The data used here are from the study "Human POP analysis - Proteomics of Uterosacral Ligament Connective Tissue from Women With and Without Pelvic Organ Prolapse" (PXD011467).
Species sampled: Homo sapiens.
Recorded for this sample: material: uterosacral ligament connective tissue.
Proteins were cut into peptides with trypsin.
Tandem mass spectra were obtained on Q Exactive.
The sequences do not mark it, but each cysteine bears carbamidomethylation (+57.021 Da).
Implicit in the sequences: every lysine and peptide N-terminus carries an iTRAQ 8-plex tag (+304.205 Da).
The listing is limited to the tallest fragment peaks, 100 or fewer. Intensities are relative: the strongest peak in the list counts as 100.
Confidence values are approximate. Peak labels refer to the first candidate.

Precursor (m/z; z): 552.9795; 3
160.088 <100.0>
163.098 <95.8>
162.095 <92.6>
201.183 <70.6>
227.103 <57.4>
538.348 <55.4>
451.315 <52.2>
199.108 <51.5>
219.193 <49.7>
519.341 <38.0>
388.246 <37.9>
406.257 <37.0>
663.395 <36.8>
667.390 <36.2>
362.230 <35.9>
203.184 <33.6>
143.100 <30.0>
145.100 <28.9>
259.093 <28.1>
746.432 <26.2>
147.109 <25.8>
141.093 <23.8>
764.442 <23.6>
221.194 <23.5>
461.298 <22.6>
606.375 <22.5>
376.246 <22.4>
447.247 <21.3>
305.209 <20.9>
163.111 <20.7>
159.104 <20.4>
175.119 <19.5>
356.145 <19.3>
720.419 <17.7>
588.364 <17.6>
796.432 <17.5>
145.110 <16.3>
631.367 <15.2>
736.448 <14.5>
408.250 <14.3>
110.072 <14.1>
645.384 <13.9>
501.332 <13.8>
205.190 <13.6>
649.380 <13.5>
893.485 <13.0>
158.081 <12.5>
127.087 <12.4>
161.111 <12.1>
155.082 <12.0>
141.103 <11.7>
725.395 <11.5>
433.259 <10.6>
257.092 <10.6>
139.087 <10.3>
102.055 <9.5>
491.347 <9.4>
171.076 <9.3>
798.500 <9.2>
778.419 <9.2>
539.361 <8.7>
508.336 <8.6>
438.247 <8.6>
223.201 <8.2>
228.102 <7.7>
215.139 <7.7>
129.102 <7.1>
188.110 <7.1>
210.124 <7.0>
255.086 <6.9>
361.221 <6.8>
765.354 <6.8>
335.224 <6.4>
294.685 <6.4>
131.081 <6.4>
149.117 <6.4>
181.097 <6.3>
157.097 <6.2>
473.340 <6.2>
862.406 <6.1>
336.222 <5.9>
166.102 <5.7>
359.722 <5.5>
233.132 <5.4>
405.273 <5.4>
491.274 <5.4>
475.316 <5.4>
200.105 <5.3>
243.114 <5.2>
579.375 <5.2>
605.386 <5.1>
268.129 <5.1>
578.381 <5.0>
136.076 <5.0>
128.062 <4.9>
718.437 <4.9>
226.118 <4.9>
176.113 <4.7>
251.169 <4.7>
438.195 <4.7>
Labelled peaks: 102.06 (Imm-E); 305.21 (tag ion); 356.15 (int(PEE)); 406.26 (b1); 447.25 (y5++); 451.32 (y1); 491.35 (a2); 501.33 (b2-H2O); 519.34 (b2); 538.35 (y2); 578.38 (a3); 588.36 (b3-H2O); 606.38 (b3); 645.38 (b4-H2O); 649.38 (y3-H2O); 663.40 (b4); 667.39 (y3); 736.45 (a5); 746.43 (b5-H2O); 764.44 (b5); 778.42 (y4-H2O); 796.43 (y4); 893.49 (y5)
Best candidate: TLSGTPEESK, probability 0.99
Modifications: only the fixed ones | Mass error: -1.5 ppm | Intensity explained: 28% | Bond coverage: 9 of 9 | Protein: Isoform 4 of Collagen alpha-3(VI) chain (COL6A3, P12111-4) | Location: 219-228 | Precursor neutral mass: 1655.917 Da | Order not shown by the fragments: none